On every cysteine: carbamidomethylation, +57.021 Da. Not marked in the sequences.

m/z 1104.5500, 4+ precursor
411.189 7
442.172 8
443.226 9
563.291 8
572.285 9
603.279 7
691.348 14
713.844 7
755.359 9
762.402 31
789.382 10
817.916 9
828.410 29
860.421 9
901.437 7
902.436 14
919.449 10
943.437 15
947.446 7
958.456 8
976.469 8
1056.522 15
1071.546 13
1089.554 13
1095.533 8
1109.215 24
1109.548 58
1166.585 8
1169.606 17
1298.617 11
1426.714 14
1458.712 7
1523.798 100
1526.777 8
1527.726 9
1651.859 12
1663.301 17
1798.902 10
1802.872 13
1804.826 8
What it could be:
  GGQLSFTDLGLPPTDHLQASFGFQTFQPSGILLDHQTWTR picked at isotope +1 (medium)
  GGQLSFTDLGLPPTDHLQ(deam)ASFGFQTFQPSGILLDHQTWTR (very low)
  GGQLSFTDLGLPPTDHLQASFGFQ(deam)TFQPSGILLDHQTWTR (very low)
Protein: Laminin subunit alpha-3 (LAMA3, Q16787) | Organism: Homo sapiens | Observed mass: 4414.171 Da (M+1 peak)
Peak assignments (top candidate):
int PPTD 411.189
b5 443.226
y4 563.291
b6-H2O 572.285
b7 691.348
y13^2+ 762.402
y14-NH3^2+ 817.916
y6 828.410
b9-H2O 901.437
b9-NH3 902.436
b9 919.449
y7 943.437
b10-H2O 958.456
b10 976.469
y8 1056.522
b11-H2O 1071.546
b11 1089.554
y29^3+ 1109.215
y29^3+ M+1 1109.548
y9 1169.606
y13 1523.798
y14 1651.859
y29^2+ 1663.301
y15 1798.902

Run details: Taxonomy: Homo sapiens. The sample: strain: OVISE; material: cultured cells; genotype: ARID1A mutant with tet-inducible wild-type ARID1A; treatment: vehicle (DMSO); time: 96 h; medium: RPMI 1640 with 10% fetal calf serum. Cleaved with trypsin. Peptides were fragmented with HCD.